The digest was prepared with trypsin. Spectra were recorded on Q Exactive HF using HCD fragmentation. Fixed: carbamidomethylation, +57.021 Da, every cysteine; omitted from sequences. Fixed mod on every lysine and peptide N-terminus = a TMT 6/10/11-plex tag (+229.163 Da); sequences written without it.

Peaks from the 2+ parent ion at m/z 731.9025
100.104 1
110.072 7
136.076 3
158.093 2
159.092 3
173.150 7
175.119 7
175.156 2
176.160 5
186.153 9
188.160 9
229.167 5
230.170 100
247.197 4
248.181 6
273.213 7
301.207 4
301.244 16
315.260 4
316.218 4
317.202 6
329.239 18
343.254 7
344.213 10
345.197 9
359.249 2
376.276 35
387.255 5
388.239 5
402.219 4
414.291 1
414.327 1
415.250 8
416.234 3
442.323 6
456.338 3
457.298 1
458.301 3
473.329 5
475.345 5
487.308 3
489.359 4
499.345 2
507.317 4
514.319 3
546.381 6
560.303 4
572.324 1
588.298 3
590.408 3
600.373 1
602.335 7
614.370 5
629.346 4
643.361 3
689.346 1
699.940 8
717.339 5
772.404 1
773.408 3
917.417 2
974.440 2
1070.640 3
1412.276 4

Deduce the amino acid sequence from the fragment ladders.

The precursor ion (m/z 731.9025, charge 2+) has a neutral mass of 1461.790 Da.

The y series is read from the C-terminus and starts from water plus a proton (19.018):
y1 376.276: +357.258 = K(+229.16)
y2 489.359: +113.083 = L/I
y3 546.381: +57.022 = G
Subtract the last y ion from the whole peptide (MH+): 916.42 = residues left unassigned

b series | from N-terminus | start H+ (1.007):
b1 345.197: +344.190 = D with the terminal +229.16
b2 402.219: +57.022 = G
b3 588.298: +186.079 = W
b4 717.339: +129.041 = E
b6 917.417: +200.078 = possibly A + E (order not shown)
b7 974.440: +57.023 = G
MH+ minus water minus the last b ion: 470.35 = possibly K(+229.16) + L/I (order not shown)

These singly charged ions give only part of the sequence: DGWE{200.078}GLK. Read L as L or I.

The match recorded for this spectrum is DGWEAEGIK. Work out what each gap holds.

AE accounts for the 200.078 gap (calc. 200.080).
Its calculated mass is 1461.787 Da, and the precursor gives 1461.790.

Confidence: 99%
Fragment ions: imm(W) 159.092, tag ion 230.170, a1 317.202, b1 345.197, y1-NH3 359.249, y1 376.276, b2 402.219, y2 489.359, y3 546.381, a3 560.303, b3 588.298, a4 689.346, b4 717.339, b6 917.417, b7 974.440
Further peaks fit a co-eluting peptide: NAVEEVTLK [z=2] - b2 415.250, b3 514.319, y3 590.408, b4 643.361, b5 772.404